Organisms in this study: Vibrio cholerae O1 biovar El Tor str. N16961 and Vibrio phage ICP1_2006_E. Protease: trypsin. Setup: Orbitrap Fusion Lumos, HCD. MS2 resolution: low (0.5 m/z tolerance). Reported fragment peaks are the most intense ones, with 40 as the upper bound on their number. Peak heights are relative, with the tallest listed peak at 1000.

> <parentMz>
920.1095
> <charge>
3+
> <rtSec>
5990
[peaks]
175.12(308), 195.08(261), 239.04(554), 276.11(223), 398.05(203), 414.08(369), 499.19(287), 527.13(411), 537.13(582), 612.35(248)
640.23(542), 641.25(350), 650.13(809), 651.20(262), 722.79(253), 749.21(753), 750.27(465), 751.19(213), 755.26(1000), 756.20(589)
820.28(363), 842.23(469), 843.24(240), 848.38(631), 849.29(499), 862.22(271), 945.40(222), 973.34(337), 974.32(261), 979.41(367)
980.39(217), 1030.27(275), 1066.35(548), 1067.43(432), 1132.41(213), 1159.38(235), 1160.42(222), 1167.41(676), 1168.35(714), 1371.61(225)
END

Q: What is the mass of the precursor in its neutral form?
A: Applying (m/z − 1.00728) × 3 yields 2757.307 Da.

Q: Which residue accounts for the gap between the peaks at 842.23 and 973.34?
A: Spacing 131.11 -> methionine (M), residue mass 131.04.

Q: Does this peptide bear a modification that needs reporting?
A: Yes. Modification list: carbamidomethylation on C21.

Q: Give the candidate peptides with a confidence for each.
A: RQEIIDSMGENNGFTSMVVLC(+57.02)TTR, firm

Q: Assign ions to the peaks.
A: y1 (175.12), y2 (276.11), b3 (414.08), a4 (499.19), b4 (527.13), y4 (537.13), b5 (640.23), y5 (650.13), y5 13C (651.20), b13^2 (722.79), y6 (749.21), y6 13C (750.27), b6 (755.26), b6 13C (756.20), b7 (842.23), b7 13C (843.24), y7 (848.38), a8 (945.40), b8 (973.34), b8 13C (974.32), y8 (979.41), y8 13C (980.39), b9 (1030.27), y9 (1066.35), y9 13C (1067.43), b10 (1159.38), y10 (1167.41), y12 (1371.61)

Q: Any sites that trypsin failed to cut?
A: 1 altogether: after R1.

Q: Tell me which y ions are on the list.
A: y1, y2, y4, y5, y6, y7, y8, y9, y10 and y12.

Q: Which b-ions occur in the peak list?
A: b3, b4, b5, b6, b7, b8, b9, b10 and b13.